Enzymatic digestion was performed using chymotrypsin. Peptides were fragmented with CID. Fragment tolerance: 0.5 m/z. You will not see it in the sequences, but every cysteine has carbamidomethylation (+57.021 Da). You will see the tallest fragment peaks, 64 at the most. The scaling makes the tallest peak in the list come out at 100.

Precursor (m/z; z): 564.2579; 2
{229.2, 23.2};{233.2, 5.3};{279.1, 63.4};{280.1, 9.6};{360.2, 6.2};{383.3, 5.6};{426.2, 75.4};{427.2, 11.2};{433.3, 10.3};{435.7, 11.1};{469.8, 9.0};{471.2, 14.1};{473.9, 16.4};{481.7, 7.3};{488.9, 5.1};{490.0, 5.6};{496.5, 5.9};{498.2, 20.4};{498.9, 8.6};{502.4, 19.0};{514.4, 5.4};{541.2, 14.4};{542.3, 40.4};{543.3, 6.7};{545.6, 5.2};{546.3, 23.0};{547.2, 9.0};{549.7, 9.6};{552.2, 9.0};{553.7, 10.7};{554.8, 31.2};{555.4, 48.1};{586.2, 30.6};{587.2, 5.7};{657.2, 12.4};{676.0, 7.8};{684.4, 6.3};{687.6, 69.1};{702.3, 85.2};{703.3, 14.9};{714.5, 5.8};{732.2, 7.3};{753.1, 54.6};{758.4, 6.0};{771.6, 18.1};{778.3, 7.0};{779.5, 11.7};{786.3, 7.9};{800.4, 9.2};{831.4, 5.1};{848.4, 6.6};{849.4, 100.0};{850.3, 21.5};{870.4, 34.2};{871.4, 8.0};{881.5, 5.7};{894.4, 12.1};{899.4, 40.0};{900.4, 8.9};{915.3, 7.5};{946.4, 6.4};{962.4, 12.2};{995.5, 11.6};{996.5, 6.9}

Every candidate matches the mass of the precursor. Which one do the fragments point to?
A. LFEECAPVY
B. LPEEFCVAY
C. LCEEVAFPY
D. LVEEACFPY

Pick D, LVEEACFPY. The number of matched b and y ions is 1 for A, 1 for B, 5 for C and 11 for D.

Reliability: 0.99
Peak assignments:
  279.1 y2
  426.2 y3
  427.2 y3 iso1
  471.2 b4
  542.3 b5
  543.3 b5 iso1
  555.4 prec-H2O^2
  586.2 y4
  587.2 y4 iso1
  657.2 y5
  684.4 b6-H2O
  702.3 b6
  703.3 b6 iso1
  786.3 y6
  831.4 b7-H2O
  849.4 b7
  850.3 b7 iso1
  915.3 y7
  946.4 b8